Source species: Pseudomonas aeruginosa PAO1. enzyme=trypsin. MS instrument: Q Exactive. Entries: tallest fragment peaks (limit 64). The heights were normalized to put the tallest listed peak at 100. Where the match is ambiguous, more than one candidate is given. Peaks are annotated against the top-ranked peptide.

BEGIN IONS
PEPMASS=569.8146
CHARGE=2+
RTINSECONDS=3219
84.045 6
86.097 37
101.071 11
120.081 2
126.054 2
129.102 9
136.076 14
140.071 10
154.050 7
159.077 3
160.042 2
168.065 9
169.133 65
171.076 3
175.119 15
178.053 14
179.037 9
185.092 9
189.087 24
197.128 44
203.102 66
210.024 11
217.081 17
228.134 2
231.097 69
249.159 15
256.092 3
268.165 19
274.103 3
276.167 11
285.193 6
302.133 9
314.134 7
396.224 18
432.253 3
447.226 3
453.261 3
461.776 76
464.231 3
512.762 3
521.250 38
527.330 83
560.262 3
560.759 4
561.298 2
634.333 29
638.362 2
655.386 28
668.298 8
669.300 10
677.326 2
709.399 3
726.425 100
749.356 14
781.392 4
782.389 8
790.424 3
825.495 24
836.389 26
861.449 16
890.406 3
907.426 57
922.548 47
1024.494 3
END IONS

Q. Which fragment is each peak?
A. y(1) at 175.119 | y(5) at 527.330 | y(6) at 655.386 | y(7) at 726.425 | y(8) at 825.495 | y(9) at 922.548 | y(9)^2 at 461.776 | b(2) at 217.081 | b(3) at 314.134 | y(6)-17 at 638.362 | y(7)-17 at 709.399 | y(9)-17^2 at 453.261 | a(2) at 189.087 | prec-17^2 at 561.298 | int PV-28 at 169.133 | int PV at 197.128 | int PVA at 268.165 | int PVAQ at 396.224 | immonium E-18 at 84.045 | immonium L/I at 86.097 | immonium Q at 101.071

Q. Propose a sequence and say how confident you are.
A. SEPVAQPLAAR - 99%
Probable co-eluting peptide: TEASDLGGTMR/2 at m/z 569.26, with b(2) at 231.097 | b(3) at 302.133 | y(4) at 464.231 | y(5) at 521.250 | y(6) at 634.333 | y(7) at 749.356 | y(8) at 836.389 | y(9) at 907.426